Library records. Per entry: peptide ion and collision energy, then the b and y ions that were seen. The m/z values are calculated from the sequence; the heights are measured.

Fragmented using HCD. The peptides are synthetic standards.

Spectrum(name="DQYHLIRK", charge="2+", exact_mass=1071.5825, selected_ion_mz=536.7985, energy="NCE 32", peaks=[(147.113, 70, "y1"), (244.093, 999, "b2"), (303.214, 230, "y2"), (333.724, 380, "y5^2"), (407.156, 90, "b3"), (415.256, 549, "y6^2"), (416.298, 360, "y3"), (463.746, 230, "b7^2"), (479.285, 370, "y7^2"), (529.382, 769, "y4"), (544.215, 250, "b4"), (657.299, 170, "b5"), (666.441, 969, "y5"), (770.383, 60, "b6"), (829.504, 619, "y6"), (926.484, 30, "b7")])

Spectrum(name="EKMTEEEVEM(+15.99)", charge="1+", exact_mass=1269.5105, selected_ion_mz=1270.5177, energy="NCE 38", peaks=[(166.053, 410, "y1"), (258.145, 802, "b2"), (295.096, 197, "y2"), (389.185, 999, "b3"), (490.233, 311, "b4"), (619.276, 147, "b5"), (748.318, 295, "b6"), (976.429, 213, "b8")])

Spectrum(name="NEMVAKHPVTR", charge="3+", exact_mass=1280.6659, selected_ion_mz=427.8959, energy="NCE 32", peaks=[(175.119, 100, "y1"), (236.648, 270, "y4^2"), (244.093, 180, "b2"), (276.167, 80, "y2"), (305.177, 220, "y5^2"), (369.224, 60, "y6^2"), (375.133, 50, "b3"), (375.235, 110, "y3"), (404.743, 170, "y7^2"), (454.277, 230, "y8^2"), (472.288, 999, "y4"), (519.797, 230, "y9^2"), (554.284, 20, "b10^2"), (584.319, 60, "y10^2"), (609.347, 480, "y5"), (737.442, 80, "y6"), (808.479, 160, "y7"), (907.547, 20, "y8")])

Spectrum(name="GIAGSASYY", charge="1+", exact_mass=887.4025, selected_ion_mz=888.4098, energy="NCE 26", peaks=[(171.113, 145, "b2"), (182.081, 130, "y1"), (242.150, 232, "b3"), (299.171, 217, "b4"), (345.145, 912, "y2"), (386.203, 565, "b5"), (432.177, 405, "y3"), (457.241, 883, "b6"), (503.214, 290, "y4"), (544.273, 869, "b7"), (590.246, 145, "y5"), (647.267, 304, "y6"), (707.336, 999, "b8"), (718.304, 811, "y7")])

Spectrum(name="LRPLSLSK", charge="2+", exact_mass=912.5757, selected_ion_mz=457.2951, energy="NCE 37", peaks=[(147.113, 579, "y1"), (234.145, 649, "y2"), (270.192, 440, "b2"), (284.184, 60, "b5^2"), (322.703, 30, "y6^2"), (347.229, 60, "y3"), (367.245, 20, "b3"), (400.753, 20, "y7^2"), (434.261, 90, "y4"), (480.329, 180, "b4"), (547.345, 20, "y5"), (567.361, 999, "b5"), (644.398, 180, "y6"), (680.445, 460, "b6"), (767.477, 190, "b7"), (800.499, 20, "y7")])

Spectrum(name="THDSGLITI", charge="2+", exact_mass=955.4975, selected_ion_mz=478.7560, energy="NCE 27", peaks=[(132.102, 370, "y1"), (233.150, 999, "y2"), (239.114, 140, "b2"), (346.234, 20, "y3"), (354.141, 80, "b3"), (362.685, 40, "b7^2"), (413.209, 210, "b8^2"), (441.173, 30, "b4"), (498.194, 130, "b5"), (611.278, 999, "b6"), (724.362, 739, "b7"), (825.410, 170, "b8")])

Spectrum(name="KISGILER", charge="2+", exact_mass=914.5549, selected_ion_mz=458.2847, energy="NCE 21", peaks=[(175.119, 70, "y1"), (242.186, 160, "b2"), (304.162, 10, "y2"), (329.218, 20, "b3"), (394.237, 10, "y7^2"), (417.246, 50, "y3"), (499.324, 30, "b5"), (530.330, 20, "y4"), (587.351, 90, "y5"), (674.383, 999, "y6"), (741.451, 30, "b7"), (787.467, 480, "y7")])

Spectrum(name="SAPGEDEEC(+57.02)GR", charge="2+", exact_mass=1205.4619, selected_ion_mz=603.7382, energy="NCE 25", peaks=[(159.076, 20, "b2"), (524.704, 999, "y9^2"), (560.222, 10, "y10^2"), (765.283, 20, "y6"), (951.347, 20, "y8"), (1048.400, 40, "y9")])

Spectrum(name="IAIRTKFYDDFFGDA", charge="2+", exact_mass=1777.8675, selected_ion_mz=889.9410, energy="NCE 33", peaks=[(185.128, 480, "b2"), (205.082, 400, "y2"), (262.103, 190, "y3"), (298.213, 40, "b3"), (409.172, 430, "y4"), (415.766, 90, "b7^2"), (454.314, 420, "b4"), (497.298, 180, "b8^2"), (554.811, 859, "b9^2"), (555.361, 100, "b5"), (556.240, 70, "y5"), (612.325, 919, "b10^2"), (683.456, 639, "b6"), (685.859, 689, "b11^2"), (759.393, 120, "b12^2"), (787.904, 60, "b13^2"), (830.525, 519, "b7"), (845.417, 460, "b14^2"), (993.588, 320, "b8"), (1108.615, 569, "b9"), (1223.642, 999, "b10"), (1370.710, 370, "b11"), (1481.670, 20, "y12"), (1517.779, 60, "b12"), (1574.800, 40, "b13"), (1594.754, 30, "y13")])

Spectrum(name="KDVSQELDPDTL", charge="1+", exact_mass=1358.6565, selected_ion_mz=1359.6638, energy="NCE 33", peaks=[(233.150, 10, "y2"), (244.129, 60, "b2"), (343.198, 120, "b3"), (430.230, 70, "b4"), (445.229, 130, "y4"), (558.288, 100, "b5"), (560.256, 30, "y5"), (673.340, 10, "y6"), (687.331, 220, "b6"), (800.415, 250, "b7"), (915.442, 999, "b8"), (1127.521, 70, "b10"), (1228.569, 30, "b11")])

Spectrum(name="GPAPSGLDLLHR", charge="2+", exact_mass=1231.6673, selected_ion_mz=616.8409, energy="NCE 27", peaks=[(155.081, 130, "b2"), (175.119, 30, "y1"), (226.119, 120, "b3"), (312.178, 30, "y2"), (323.171, 10, "b4"), (425.262, 20, "y3"), (455.759, 20, "y8^2"), (504.285, 999, "y9^2"), (538.346, 40, "y4"), (539.804, 80, "y10^2"), (580.309, 10, "b7"), (588.330, 20, "y11^2"), (653.373, 50, "y5"), (695.336, 10, "b8"), (766.457, 20, "y6"), (823.478, 50, "y7"), (910.510, 70, "y8"), (1007.563, 260, "y9"), (1058.563, 20, "b11"), (1078.600, 80, "y10")])

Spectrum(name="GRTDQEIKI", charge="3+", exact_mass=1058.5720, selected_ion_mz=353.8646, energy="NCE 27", peaks=[(132.102, 260, "y1"), (187.144, 80, "y3^2"), (214.130, 310, "b2"), (260.197, 999, "y2"), (315.178, 310, "b3"), (373.281, 320, "y3"), (430.204, 969, "b4"), (464.746, 150, "b8^2"), (502.324, 160, "y4"), (558.263, 360, "b5"), (687.306, 120, "b6")])

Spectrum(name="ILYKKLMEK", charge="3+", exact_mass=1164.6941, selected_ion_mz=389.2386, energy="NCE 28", peaks=[(147.113, 649, "y1"), (227.175, 150, "b2"), (276.155, 120, "y2"), (388.739, 380, "y6^2"), (407.196, 110, "y3"), (470.270, 939, "y7^2"), (510.302, 40, "b8^2"), (520.280, 320, "y4"), (526.812, 999, "y8^2"), (646.429, 70, "b5"), (648.375, 619, "y5"), (776.470, 519, "y6"), (939.533, 160, "y7")])